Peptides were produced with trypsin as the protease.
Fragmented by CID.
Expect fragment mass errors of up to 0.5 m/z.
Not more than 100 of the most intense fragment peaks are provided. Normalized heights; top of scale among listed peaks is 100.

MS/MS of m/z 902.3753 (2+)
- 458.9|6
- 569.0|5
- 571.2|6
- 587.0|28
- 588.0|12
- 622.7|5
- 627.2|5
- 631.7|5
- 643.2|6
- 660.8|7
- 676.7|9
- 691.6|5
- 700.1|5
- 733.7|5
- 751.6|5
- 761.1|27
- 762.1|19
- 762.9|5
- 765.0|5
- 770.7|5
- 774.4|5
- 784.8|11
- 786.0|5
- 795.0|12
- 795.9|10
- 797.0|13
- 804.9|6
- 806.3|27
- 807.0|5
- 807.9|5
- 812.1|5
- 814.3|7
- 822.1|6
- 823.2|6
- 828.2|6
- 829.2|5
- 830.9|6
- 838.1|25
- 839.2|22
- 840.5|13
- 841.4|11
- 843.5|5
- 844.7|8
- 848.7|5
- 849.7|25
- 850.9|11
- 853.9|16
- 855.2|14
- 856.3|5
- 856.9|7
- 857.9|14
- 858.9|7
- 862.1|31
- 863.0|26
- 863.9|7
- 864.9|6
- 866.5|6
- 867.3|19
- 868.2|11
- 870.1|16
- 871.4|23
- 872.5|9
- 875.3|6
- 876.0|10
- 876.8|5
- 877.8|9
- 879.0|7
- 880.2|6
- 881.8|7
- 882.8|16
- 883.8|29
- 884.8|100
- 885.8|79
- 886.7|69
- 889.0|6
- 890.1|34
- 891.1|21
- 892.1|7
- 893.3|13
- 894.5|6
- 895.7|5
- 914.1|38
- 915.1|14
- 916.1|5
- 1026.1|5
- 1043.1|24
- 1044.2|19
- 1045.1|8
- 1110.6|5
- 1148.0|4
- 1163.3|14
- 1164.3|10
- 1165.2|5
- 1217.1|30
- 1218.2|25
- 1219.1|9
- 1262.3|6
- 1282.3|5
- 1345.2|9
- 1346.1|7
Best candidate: EEAEQPTEEPAAEEASS - outside chance
Precursor neutral mass: 1802.736 Da
Fragment matches: 761.1 y8, 890.1 y9, 1217.1 y12, 458.9 b4, 587.0 b5, 914.1 b8, 1043.1 b9, 1282.3 b12, 569.0 b5-H2O, 1026.1 b9-NH3, 893.3 precursor-H2O^2, 588.0 b5 13C, 891.1 y9 13C, 915.1 b8 13C, 1044.2 b9 13C, 1218.2 y12 13C